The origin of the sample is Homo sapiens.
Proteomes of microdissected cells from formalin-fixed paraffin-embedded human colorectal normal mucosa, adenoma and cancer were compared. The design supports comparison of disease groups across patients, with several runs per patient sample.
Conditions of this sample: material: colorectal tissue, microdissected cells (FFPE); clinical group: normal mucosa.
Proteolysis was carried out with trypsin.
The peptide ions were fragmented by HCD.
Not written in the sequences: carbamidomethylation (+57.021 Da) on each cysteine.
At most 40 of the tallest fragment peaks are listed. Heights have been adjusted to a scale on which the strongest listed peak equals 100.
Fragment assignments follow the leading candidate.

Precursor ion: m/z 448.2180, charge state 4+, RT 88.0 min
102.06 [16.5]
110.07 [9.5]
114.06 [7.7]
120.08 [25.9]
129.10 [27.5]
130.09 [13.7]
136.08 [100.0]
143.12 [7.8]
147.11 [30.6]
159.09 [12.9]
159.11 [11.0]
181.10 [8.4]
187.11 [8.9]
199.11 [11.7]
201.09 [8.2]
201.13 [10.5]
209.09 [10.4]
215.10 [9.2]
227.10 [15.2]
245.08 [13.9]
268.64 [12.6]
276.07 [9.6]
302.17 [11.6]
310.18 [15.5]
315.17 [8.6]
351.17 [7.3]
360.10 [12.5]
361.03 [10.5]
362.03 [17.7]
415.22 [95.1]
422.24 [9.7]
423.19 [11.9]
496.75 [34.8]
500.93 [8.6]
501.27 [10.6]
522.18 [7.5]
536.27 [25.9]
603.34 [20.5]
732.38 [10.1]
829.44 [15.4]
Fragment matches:
y1 +K: 147.11
y4 +HYR: 603.34
y4^2: 302.17
y5 +E: 732.38
y6 +P: 829.44
y6^2: 415.22
y7^2 +Y: 496.75
b2 +EP: 227.10
y1-18: 129.10
y1-17: 130.09
b2-18: 209.09
b4-18: 423.19
a1: 102.06
a2: 199.11
int(VD-28): 187.11
int(VD): 215.10
int(DE): 245.08
int(DED): 360.10
Imm-H: 110.07
Imm-Y: 136.08
Candidate: EPVDEDLYPEHYRK
Estimated confidence: 0.90
Close rivals: -
Molecular formula: C80H116N20O27
Calculated mass: 1788.8319 Da
Mass error: +6.1 ppm
Explained intensity: 67%
Bonds covered: 6 of 13
Protein match: DNA (cytosine-5)-methyltransferase 1 (DNMT1, P26358)
Location: 962-975
Precursor neutral mass: 1788.843 Da
Residues whose order the peaks leave open: E1-P2, V3-L7, H11-R13